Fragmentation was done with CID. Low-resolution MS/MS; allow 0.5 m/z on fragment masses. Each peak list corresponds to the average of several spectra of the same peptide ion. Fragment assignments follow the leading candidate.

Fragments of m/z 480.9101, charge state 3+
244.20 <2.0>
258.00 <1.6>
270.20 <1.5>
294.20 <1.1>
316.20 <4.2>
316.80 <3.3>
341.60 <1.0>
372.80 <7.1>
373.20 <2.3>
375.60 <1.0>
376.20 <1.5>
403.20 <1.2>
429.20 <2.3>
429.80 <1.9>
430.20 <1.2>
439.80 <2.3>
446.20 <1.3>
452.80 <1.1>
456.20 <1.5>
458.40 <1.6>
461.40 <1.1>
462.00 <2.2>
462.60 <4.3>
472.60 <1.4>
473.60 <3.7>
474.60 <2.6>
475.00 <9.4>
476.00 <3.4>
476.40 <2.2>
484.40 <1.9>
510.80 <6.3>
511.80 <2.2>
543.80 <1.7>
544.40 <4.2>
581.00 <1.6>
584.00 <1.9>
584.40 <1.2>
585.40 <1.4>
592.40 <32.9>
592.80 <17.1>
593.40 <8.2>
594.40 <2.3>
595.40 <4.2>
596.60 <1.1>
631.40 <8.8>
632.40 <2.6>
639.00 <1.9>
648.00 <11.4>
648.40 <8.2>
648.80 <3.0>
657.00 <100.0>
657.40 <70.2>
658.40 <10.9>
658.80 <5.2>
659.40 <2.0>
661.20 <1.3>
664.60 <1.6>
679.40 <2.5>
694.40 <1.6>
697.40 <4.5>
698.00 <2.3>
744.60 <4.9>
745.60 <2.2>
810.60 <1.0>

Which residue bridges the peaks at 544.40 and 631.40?
Taking the difference yields 87.00, in agreement with serine (S), residue mass 87.03.

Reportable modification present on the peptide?
Modifications to report: none.

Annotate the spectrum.
544.40: y4+ | 631.40: y5+ +S | 744.60: y6+ +L | 372.80: y6++ | 510.80: y8++ +YI | 592.40: y9++ +Y | 657.00: y10++ +E | 697.40: b6+ | 679.40: b6-H2O+ | 648.00: b11++ or y10-H2O++ | 475.00: prec-H2O+++ | 632.40: y5+ 13C | 745.60: y6+ 13C

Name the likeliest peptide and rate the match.
GAEYYILSYHPK
Assignment confidence: 0.99

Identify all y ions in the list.
y4, y5, y6, y8, y9 and y10.

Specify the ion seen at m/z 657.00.
The m/z 657.00 peak is y10++, meaning the last 10 residues (EYYILSYHPK), charge 2+.